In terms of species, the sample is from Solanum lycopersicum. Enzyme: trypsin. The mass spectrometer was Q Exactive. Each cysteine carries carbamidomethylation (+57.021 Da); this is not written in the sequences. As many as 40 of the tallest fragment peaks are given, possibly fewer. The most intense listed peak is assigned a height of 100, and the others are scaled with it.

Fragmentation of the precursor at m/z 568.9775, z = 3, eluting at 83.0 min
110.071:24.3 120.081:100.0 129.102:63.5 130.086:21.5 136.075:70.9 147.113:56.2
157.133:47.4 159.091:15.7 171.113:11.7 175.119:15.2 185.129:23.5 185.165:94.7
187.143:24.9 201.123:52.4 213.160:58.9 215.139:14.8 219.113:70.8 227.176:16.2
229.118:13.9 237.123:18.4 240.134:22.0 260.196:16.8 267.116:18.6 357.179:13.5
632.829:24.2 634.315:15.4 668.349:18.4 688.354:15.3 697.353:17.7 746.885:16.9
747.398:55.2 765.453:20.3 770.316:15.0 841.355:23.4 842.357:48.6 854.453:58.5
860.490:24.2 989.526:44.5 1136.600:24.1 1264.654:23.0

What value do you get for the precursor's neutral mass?
(m/z − 1.00728) × 3 = 1703.911 Da.

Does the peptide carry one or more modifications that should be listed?
No.

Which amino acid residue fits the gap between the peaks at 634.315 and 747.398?
They sit 113.083 apart, and that matches leucine or isoleucine (L/I) (residue mass 113.084).

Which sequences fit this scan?
LVVEGAFELIRDESK
Match probability: 0.99

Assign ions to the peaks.
120.081 (immonium F), 185.165 (a2), 219.113 (AF internal), 129.102 (y1-H2O), 213.160 (b2), 147.113 (y1), 747.398 (y6), 201.123 (VE-CO internal), 989.526 (y8), 860.490 (y7), 632.829 (y11²⁺), 1136.600 (y9), 1264.654 (y11), 130.086 (y1-NH3), 697.353 (y12²⁺), 746.885 (y13²⁺), 227.176 (LI internal), 634.315 (y5), 229.118 (VE internal), 357.179 (VEGA internal)

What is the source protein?
Enoyl reductase (ER) domain-containing protein (LOC101265286, A0A3Q7FCX9), residues 224 to 238.

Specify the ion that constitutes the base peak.
m/z 120.081 is labelled immonium F, which refers to the immonium ion of phenylalanine.

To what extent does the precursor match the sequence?
The error is +0.7 ppm relative to the theoretical m/z of 568.9771.

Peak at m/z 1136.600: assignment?
m/z 1136.600 = y9; the last 9 residues (FELIRDESK), charge 1+.